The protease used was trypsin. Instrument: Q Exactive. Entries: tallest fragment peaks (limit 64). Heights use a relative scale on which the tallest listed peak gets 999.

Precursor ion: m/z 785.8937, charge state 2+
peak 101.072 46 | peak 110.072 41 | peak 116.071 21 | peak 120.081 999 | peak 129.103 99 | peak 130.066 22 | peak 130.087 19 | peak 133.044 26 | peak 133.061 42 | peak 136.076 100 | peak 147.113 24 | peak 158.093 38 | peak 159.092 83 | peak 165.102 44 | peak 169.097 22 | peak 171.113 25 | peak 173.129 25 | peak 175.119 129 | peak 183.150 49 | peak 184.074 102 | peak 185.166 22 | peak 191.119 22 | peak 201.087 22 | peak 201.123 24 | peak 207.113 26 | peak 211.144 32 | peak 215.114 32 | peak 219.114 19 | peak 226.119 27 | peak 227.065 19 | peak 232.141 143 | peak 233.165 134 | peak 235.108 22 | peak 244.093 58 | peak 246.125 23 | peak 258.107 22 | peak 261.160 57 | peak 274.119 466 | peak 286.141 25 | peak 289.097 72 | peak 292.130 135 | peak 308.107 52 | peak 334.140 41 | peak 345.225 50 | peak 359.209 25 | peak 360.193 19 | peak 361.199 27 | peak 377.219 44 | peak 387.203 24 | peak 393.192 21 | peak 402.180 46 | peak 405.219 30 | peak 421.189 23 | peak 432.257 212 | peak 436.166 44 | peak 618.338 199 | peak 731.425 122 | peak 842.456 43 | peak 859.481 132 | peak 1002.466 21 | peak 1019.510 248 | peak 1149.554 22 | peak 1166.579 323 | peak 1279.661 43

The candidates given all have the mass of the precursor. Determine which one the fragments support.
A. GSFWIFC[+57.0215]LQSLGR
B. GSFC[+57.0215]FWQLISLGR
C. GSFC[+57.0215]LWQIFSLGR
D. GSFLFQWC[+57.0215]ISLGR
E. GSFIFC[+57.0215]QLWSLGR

Answer: E
b and y ions that find a matching peak: 6 for A, 6 for B, 6 for C, 9 for D and 11 for E.

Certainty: 0.99
Assigned peaks: [(175.119, "y1"), (232.141, "y2"), (345.225, "y3"), (432.257, "y4"), (618.338, "y5"), (731.425, "y6"), (859.481, "y7"), (1019.510, "y8"), (1166.579, "y9"), (1279.661, "y10"), (292.130, "b3"), (158.093, "y1-17"), (215.114, "y2-17"), (842.456, "y7-17"), (1149.554, "y9-17"), (274.119, "b3-18"), (387.203, "b4-18"), (171.113, "int(LG)"), (173.129, "int(SL-28)"), (201.123, "int(SL)"), (207.113, "int(SF-28)"), (233.165, "int(FI-28)"), (235.108, "int(SF)"), (261.160, "int(FI)"), (289.097, "int(C[+57.0215]Q)"), (308.107, "int(FC[+57.0215])"), (402.180, "int(C[+57.0215]QL)"), (421.189, "int(IFC[+57.0215])"), (436.166, "int(FC[+57.0215]Q)"), (101.072, "immonium Q"), (120.081, "immonium F"), (133.044, "immonium C(cam)"), (159.092, "immonium W")]